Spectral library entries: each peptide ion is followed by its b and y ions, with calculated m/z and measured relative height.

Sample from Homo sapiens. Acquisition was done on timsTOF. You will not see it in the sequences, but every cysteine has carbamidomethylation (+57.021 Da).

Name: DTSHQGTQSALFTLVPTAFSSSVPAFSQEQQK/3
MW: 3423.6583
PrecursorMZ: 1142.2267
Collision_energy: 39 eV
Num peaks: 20
531.764 100 y_9++
744.360 73 b_14++
747.363 49 y_6
785.381 56 y_14++
793.894 65 b_15++
871.423 48 y_16++
894.432 53 y_7
919.950 42 y_17++
928.463 28 b_18++
969.484 60 y_18++
1062.521 34 y_9
1076.550 40 y_20++
1089.029 49 b_21++
1132.545 58 b_22++
1182.079 57 b_23++
1206.626 83 y_22++
1248.622 38 y_11
1273.581 83 b_12
1349.690 26 y_25++
1383.174 81 b_27++

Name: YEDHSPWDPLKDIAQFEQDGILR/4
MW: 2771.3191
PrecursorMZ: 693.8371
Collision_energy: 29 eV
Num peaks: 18
351.201 75 y_6++
401.287 71 y_3
458.309 36 y_4
489.256 60 y_8++
515.699 51 b_8++
545.199 11 b_4
573.336 36 y_5
701.394 100 y_6
830.437 17 y_7
834.389 25 b_14++
898.418 53 b_15++
971.952 54 b_16++
977.505 35 y_8
1030.390 17 b_8
1036.473 46 b_17++
1176.601 36 y_10
1186.527 38 b_20++
1240.527 37 b_10

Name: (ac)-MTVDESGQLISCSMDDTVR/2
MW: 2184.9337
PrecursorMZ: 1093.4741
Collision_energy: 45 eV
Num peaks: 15
375.235 73 y_3
489.201 32 b_4
490.262 50 y_4
618.244 50 b_5
705.276 36 b_6
736.329 31 y_6
823.361 60 y_7
890.356 41 b_8
983.392 31 y_8
1003.440 95 b_9
1070.424 100 y_9
1116.524 53 b_10
1183.508 24 y_10
1296.592 66 y_11
1481.672 64 y_13

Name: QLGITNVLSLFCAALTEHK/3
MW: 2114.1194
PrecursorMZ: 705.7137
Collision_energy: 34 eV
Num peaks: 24
349.695 69 y_6++
385.214 87 y_7++
413.214 43 y_3
514.262 43 y_4
538.763 62 y_9++
595.305 51 y_10++
627.346 82 y_5
695.363 31 y_12++
698.383 60 y_6
726.414 27 b_7
744.898 90 y_13++
769.420 37 y_7
801.919 38 y_14++
839.499 100 b_8
852.443 35 y_15++
908.985 72 y_16++
929.451 66 y_8
937.496 31 y_17++
994.038 48 y_18++
1076.519 38 y_9
1186.683 42 b_11
1189.603 23 y_10
1276.635 40 y_11
1389.719 52 y_12

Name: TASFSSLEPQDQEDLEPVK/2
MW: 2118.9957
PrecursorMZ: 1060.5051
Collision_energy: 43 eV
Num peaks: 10
343.234 44 y_3
472.277 29 y_4
581.257 45 b_6
694.341 47 b_7
700.388 63 y_6
823.383 46 b_8
1200.574 100 y_10
1297.627 34 y_11
1426.670 26 y_12
1539.754 40 y_13